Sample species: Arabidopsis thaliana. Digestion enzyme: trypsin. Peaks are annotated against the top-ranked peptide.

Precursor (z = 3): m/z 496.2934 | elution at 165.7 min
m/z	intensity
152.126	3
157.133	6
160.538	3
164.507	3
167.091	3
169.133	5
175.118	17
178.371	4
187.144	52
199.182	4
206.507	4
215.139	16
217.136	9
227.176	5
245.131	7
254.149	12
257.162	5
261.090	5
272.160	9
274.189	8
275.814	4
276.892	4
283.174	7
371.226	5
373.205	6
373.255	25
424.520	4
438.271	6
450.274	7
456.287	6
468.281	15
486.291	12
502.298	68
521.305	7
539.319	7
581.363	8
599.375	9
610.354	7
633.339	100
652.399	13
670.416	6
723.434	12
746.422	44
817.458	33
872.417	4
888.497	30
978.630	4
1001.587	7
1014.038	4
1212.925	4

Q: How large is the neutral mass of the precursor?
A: Using (m/z − 1.00728) × 3, the mass is 1485.858 Da.

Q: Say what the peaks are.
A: y1 at 175.118; y2 at 274.189; y3 at 373.255; y4 at 502.298; y5 at 633.339; y6 at 746.422; y7 at 817.458; y8 at 888.497; y9 at 1001.587; b2 at 215.139; b4 at 373.205; b5 at 486.291; b6 at 599.375; b7 at 670.416; y2-NH3 at 257.162; b5-H2O at 468.281; b6-H2O at 581.363; b7-H2O at 652.399; b8-H2O at 723.434; a2 at 187.144; int(LL-CO) at 199.182; int(LM-CO) at 217.136; int(LL) at 227.176; int(LM) at 245.131; int(IAS-H2O) at 254.149; int(ME) at 261.090; int(IAS) at 272.160

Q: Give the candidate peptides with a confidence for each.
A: TIASLLAALMEVVR
Confidence: confident, 99%

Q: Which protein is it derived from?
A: SH3 domain-containing protein (TASH3, F4IL68), residues 553 to 566; the same sequence is also encoded elsewhere (other genes: 5).

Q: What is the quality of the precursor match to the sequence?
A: Calc. m/z 496.2936, error -0.3 ppm.

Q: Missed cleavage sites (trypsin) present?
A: No site was missed.